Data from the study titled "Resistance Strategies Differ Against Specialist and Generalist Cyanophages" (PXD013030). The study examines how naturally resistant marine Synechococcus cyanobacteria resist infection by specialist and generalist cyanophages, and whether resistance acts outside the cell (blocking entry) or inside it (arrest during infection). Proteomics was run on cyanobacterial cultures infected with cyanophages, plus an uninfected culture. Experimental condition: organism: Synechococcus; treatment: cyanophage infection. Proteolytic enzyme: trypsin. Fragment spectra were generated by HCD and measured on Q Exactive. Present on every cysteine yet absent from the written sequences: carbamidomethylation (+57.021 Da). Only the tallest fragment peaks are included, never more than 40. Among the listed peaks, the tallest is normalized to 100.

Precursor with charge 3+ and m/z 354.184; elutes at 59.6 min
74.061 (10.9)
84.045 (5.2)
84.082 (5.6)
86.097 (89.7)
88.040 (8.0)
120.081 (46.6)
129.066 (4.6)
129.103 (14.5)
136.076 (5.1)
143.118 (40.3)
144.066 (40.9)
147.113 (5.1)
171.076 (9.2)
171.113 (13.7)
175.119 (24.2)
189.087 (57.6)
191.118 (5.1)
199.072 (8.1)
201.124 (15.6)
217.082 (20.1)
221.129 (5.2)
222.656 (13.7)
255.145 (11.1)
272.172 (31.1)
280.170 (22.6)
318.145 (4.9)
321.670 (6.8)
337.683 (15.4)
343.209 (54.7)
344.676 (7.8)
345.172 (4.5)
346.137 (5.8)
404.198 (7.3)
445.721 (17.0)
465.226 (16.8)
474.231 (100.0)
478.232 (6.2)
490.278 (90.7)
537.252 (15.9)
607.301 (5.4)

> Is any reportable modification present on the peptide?
No, none to report.

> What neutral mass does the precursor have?
Computed: 1059.530 Da. Method: (m/z − 1.00728) × 3.

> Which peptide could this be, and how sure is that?
LGTDDDRLR
Match probability: 0.99

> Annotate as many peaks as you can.
imm(T) (74.061), imm(L/I) (86.097), imm(D) (88.040), a_2 (143.118), b_2 (171.113), y_1 (175.119), int(TD-CO) (189.087), int(TD-H2O) (199.072), int(TD) (217.082), y_3++ (222.656), y_4++ (280.170), y_5++ (337.683), y_7++ (445.721), y_8-H2O++ (465.226), y_8++ (474.231)